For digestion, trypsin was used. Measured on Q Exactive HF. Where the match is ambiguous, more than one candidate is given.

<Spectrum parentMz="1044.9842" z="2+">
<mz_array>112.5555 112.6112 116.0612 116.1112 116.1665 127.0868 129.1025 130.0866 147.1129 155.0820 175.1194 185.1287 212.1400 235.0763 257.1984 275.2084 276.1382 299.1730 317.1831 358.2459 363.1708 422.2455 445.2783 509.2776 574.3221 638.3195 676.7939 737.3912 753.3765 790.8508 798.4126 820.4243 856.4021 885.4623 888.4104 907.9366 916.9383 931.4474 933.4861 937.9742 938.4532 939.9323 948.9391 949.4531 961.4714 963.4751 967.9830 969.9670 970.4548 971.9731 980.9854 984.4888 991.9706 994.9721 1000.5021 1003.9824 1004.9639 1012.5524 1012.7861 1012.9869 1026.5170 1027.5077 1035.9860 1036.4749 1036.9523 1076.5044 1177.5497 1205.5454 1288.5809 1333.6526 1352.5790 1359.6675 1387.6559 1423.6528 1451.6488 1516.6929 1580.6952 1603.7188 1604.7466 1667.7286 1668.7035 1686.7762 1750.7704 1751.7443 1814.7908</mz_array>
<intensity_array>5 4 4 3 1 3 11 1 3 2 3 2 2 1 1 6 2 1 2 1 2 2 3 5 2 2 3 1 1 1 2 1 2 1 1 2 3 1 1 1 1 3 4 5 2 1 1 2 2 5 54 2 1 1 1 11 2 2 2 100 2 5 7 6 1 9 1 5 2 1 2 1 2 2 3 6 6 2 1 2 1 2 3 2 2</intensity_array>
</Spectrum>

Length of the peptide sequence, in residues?
The peptide is 17 residues long.

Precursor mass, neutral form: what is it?
Subtract 1.00728 from the m/z and multiply the result by 2: 2087.954 Da.

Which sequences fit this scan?
LAEQAERYDEM[+15.9949]VESM[+15.9949]KK (prob. 0.99)

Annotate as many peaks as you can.
147.1129 = y1 | 275.2084 = y2 | 422.2455 = y3 | 509.2776 = y4 | 638.3195 = y5 | 737.3912 = y6 | 888.4104 = y14 2+ | 185.1287 = b2 | 798.4126 = b7 | 961.4714 = b8 | 1076.5044 = b9 | 1205.5454 = b10 | 1352.5790 = b11 | 676.7939 = b11 2+ | 1451.6488 = b12 | 1580.6952 = b13 | 790.8508 = b13 2+ | 1667.7286 = b14 | 129.1025 = y1-H2O | 130.0866 = y1-NH3 | 257.1984 = y2-H2O | 358.2459 = y3-CH4SO | 445.2783 = y4-CH4SO | 574.3221 = y5-CH4SO | 820.4243 = y7-CH4SO | 856.4021 = y14-CH4SO 2+ | 1288.5809 = b11-CH4SO | 1387.6559 = b12-CH4SO | 1516.6929 = b13-CH4SO | 1603.7188 = b14-CH4SO | 1750.7704 = b15-CH4SO | 933.4861 = a8 | 1177.5497 = a10 | 1423.6528 = a12 | 1012.9869 = parent-CH4SO 2+ | 1035.9860 = parent-H2O 2+ | 1036.4749 = parent-NH3 2+